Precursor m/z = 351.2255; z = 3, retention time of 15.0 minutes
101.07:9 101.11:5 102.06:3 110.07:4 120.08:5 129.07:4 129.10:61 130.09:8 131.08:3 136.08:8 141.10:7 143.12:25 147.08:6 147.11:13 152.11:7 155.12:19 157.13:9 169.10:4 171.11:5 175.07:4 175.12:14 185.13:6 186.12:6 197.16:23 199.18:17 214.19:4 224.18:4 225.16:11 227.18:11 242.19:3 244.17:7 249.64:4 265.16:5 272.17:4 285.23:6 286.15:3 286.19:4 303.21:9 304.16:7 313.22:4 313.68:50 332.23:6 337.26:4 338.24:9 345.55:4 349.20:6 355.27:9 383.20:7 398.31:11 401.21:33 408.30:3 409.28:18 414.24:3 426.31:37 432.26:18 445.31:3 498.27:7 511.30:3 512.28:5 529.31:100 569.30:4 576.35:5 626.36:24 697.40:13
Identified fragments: y1 = 147.11; y6 = 697.40; y6^2+ = 349.20; b2 = 242.19; b3 = 355.27; y1-H2O = 129.10; y1-NH3 = 130.09; b2-H2O = 224.18; b2-NH3 = 225.16; b3-H2O = 337.26; b3-NH3 = 338.24; a1 = 101.11; a2 = 214.19; parent-NH3^3+ = 345.55; Imm-H = 110.07
Ranking:
  KLLN[Deamidated]KHGIK: 0.30
  none of these: 0.70
Observed mass: 1050.655 Da

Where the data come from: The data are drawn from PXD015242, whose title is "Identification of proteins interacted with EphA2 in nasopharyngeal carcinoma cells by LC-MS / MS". Material from Homo sapiens was analysed. Digestion was done with trypsin. Fragmentation: HCD; instrument: Q Exactive.